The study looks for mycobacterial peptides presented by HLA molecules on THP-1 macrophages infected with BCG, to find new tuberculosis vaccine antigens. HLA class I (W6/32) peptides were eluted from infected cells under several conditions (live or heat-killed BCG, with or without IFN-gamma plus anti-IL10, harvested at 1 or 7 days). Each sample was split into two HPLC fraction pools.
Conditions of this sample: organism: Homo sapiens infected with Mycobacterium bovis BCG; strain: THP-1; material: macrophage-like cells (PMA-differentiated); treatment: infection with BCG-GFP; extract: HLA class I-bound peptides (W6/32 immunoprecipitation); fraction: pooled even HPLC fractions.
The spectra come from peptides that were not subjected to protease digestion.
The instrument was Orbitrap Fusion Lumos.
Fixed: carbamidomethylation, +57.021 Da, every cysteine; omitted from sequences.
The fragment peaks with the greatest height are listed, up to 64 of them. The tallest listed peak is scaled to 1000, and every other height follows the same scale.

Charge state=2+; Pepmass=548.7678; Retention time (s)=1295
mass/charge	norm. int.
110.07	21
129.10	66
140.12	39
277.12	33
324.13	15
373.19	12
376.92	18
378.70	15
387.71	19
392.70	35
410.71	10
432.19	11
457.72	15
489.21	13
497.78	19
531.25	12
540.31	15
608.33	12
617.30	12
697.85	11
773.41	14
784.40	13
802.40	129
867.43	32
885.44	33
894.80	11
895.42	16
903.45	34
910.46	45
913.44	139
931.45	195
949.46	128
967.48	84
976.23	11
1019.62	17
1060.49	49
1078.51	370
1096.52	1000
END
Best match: EGHRKGHEF (confident, 99%)
PTMs: none | Monoisotopic mass: 1095.5210 Da | Error: +0.1 ppm | Bond coverage: 8 of 8 | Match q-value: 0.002 | From protein: SAM and SH3 domain-containing protein 1 (SASH1, O94885) | Stretches of unproven order: none
Ion assignments: 110.07 imm. H | 277.12 y2-18 | 324.13 b3 | 392.70 b7-18^2+ | 432.19 y3 | 489.21 y4 | 608.33 b5 | 617.30 y5 | 773.41 y6 | 784.40 b7-18 | 802.40 b7 | 903.45 a8 | 910.46 y7 | 913.44 b8-18 | 931.45 b8 | 967.48 y8 | 1096.52 prec